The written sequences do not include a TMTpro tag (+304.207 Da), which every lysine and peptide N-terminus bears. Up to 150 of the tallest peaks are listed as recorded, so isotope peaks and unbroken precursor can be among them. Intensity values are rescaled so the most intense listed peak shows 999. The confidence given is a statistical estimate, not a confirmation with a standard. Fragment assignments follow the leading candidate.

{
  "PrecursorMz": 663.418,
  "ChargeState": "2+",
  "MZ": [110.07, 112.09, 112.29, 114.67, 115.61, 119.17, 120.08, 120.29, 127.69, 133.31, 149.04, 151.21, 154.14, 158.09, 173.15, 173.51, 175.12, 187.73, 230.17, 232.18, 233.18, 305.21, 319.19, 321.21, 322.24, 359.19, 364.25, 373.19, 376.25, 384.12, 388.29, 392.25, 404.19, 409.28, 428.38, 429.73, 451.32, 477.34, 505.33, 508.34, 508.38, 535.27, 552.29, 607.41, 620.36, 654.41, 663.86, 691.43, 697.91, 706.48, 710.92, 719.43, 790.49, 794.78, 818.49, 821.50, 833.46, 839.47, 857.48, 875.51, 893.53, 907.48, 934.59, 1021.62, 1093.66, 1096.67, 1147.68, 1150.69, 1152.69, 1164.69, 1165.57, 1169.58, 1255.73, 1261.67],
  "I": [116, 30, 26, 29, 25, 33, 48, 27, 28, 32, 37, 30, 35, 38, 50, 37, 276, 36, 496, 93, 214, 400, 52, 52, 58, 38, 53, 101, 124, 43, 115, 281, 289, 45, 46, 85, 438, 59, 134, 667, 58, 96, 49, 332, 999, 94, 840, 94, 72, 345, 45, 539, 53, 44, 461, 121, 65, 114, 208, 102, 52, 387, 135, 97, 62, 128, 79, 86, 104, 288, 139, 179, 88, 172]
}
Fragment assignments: [(451.32, "y(1) +K"), (508.34, "y(2) +G"), (607.41, "y(3) +V"), (706.48, "y(4) +V"), (821.50, "y(5) +D"), (934.59, "y(6) +L"), (392.25, "b(1) +S"), (505.33, "b(2) +L"), (620.36, "b(3) +D"), (719.43, "b(4) +V"), (818.49, "b(5) +V"), (875.51, "b(6) +G"), (364.25, "a(1)"), (477.34, "a(2)"), (691.43, "a(4)"), (790.49, "a(5)"), (654.41, "p-H2O 2+"), (305.21, "whole tag")]
Top candidate: SLDVVGK, very strong
Mods: only the fixed ones | Chemical formula: C47[13C]14H106N10[15N]4O17 | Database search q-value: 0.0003 | Neutral mass: 1324.821 Da

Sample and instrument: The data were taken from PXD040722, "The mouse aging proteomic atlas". Sample source (organism): Mus musculus. The sample: strain: C57BL/6J; genotype: wild type; mixed in run: ages 6, 15, 24 and 30 months. Digest: trypsin. Measurements were performed with Orbitrap Fusion Lumos as the instrument.